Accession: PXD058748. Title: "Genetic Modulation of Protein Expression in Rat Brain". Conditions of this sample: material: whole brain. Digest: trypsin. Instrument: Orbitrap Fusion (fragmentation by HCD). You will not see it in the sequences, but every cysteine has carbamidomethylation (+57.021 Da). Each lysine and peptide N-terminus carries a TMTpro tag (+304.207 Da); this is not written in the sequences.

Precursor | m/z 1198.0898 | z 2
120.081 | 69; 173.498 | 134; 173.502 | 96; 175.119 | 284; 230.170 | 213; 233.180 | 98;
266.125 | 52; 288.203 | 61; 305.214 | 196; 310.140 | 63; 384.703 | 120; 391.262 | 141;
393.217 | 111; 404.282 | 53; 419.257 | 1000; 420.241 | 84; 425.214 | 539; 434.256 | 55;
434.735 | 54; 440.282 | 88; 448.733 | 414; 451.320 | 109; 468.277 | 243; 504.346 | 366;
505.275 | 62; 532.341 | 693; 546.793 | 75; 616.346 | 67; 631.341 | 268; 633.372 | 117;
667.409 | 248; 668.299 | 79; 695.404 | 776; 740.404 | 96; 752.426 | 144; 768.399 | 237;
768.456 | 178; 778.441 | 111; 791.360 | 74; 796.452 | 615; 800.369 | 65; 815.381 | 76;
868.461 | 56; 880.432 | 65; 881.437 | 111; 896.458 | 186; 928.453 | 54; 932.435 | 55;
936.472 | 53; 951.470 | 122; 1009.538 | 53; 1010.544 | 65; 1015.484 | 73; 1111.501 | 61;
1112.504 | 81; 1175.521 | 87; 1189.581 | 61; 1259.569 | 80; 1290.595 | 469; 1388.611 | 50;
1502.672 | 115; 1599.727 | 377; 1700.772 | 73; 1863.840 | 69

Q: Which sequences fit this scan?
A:
1. NIYTPPDSSTSFIQDYSR (secure, 99%)

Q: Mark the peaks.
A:
* 120.081 = immonium F
* 175.119 = y1
* 305.214 = tag ion
* 310.140 = PPD internal
* 391.262 = a1
* 419.257 = b1
* 425.214 = y3
* 504.346 = a2
* 532.341 = b2
* 667.409 = a3
* 668.299 = y5
* 695.404 = b3
* 768.456 = a4
* 778.441 = b4-H2O
* 791.360 = y14-H2O^2
* 796.452 = b4
* 800.369 = y14^2
* 928.453 = y7
* 1015.484 = y8
* 1189.581 = parent-NH3^2
* 1290.595 = y11
* 1502.672 = y13
* 1599.727 = y14
* 1700.772 = y15
* 1863.840 = y16

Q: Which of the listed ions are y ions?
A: y1, y3, y5, y7, y8, y11, y13, y14, y15 and y16.

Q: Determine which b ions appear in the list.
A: b1, b2, b3 and b4.